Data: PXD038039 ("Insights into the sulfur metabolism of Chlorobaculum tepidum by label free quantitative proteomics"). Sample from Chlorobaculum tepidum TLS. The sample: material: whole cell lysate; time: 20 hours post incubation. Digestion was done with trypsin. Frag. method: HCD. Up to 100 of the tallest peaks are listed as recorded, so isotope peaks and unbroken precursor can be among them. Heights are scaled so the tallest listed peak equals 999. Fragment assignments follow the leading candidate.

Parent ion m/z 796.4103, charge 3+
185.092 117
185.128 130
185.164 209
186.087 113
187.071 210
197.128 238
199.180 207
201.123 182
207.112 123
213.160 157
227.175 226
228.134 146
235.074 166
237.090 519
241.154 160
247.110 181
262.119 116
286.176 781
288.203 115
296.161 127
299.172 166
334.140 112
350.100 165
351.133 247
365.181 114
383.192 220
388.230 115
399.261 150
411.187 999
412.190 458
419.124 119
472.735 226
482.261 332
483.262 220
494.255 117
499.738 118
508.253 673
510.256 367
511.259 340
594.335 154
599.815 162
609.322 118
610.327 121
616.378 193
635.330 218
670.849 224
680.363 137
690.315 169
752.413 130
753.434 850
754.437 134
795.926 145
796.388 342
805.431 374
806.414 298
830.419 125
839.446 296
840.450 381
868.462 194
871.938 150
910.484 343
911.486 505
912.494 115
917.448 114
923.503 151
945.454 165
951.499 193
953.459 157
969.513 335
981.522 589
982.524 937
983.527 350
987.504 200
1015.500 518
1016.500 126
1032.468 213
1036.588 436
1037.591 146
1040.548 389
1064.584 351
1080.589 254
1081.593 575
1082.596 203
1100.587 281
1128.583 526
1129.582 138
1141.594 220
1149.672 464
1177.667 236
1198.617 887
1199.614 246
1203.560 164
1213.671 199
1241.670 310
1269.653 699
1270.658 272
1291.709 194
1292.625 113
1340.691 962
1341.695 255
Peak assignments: 288.203 -> y2 +LR, 616.378 -> y6, 753.434 -> y7 +H, 868.462 -> y8 +D, 969.513 -> y9 +T, 1040.548 -> y10 +A, 1141.594 -> y11 +T, 1198.617 -> y12 +G, 599.815 -> y12 2+, 1269.653 -> y13 +A, 635.330 -> y13 2+, 1340.691 -> y14 +A, 670.849 -> y14 2+, 871.938 -> y18 2+, 945.454 -> y19 2+ +M[Oxidation], 286.176 -> b3 +TAI, 399.261 -> b4 +L, 951.499 -> y9-H2O, 350.100 -> internal M[Oxidation]SD, 754.437 -> y7 13C, 1199.614 -> y12 13C, 1270.658 -> y13 13C, 1341.695 -> y14 13C
First choice: TAILVM[Oxidation]SDSIAAGTATDHSGAILR
Confidence in the match: 99%
Alternatives: none
Error: -3.0 ppm | Matched intensity: 29% | Bond coverage: 14 of 23 | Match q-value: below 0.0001 | Order not fixed by the main ion series: T1-I3, S7-I10, S19-I22, L23-R24